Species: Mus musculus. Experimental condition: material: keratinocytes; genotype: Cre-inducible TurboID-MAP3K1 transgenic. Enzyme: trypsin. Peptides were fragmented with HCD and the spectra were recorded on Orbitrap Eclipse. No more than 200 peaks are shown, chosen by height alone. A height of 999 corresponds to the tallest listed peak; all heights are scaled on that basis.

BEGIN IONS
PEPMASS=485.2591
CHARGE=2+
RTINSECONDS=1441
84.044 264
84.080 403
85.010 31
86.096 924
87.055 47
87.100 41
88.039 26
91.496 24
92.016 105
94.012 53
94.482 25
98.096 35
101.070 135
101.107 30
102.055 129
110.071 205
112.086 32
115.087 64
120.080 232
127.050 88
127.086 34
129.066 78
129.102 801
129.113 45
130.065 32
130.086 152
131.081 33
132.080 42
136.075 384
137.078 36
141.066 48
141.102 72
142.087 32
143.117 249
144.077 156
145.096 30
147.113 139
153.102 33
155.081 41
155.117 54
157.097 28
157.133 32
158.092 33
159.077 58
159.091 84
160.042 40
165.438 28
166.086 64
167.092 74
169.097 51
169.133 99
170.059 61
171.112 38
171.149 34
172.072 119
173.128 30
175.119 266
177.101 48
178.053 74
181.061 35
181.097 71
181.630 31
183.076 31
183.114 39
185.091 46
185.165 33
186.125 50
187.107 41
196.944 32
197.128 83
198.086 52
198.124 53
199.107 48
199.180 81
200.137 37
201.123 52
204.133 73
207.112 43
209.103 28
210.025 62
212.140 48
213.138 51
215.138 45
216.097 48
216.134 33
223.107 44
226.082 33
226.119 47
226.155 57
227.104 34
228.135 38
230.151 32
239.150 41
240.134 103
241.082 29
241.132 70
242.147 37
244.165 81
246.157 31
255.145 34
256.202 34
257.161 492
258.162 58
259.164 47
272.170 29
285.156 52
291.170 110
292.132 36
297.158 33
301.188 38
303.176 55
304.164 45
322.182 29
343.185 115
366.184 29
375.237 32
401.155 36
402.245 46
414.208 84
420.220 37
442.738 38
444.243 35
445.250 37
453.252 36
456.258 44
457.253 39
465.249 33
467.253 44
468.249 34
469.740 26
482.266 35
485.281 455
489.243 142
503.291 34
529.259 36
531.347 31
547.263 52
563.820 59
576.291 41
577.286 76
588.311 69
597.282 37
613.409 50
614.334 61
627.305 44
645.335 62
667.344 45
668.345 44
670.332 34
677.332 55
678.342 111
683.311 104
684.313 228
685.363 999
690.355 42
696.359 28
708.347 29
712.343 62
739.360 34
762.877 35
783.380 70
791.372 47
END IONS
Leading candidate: [Carbamidomethyl]-NLPVGEAGR
Est. probability: 0.85
Other candidates: n/a
Formula: C40H68N14O14 | Calculated mass: 968.5039 Da | Precursor error: -0.3 ppm | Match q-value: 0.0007 | Protein match: Catalase (Cat, P24270) | Residues: 244-252 | Protein's organism: Mus musculus | Observed mass: 968.504 Da | Order taken from the database: G5-E6, A7-G8
Fragment matches: 84.044 imm. E-H2O, 86.096 imm. L/I, 87.055 imm. N, 87.100 imm. L/I+i, 102.055 imm. E, 112.086 imm. R-NH3, 129.113 imm. R, 144.077 a_1, 158.092 y_1-NH3, 172.072 b_1, 175.119 y_1, 257.161 a_2, 258.162 a_2+i, 285.156 b_2, 303.176 y_3, 343.185 y_7(2+), 414.208 y_4-H2O, 489.243 y_5, 588.311 y_6, 667.344 b_6, 685.363 y_7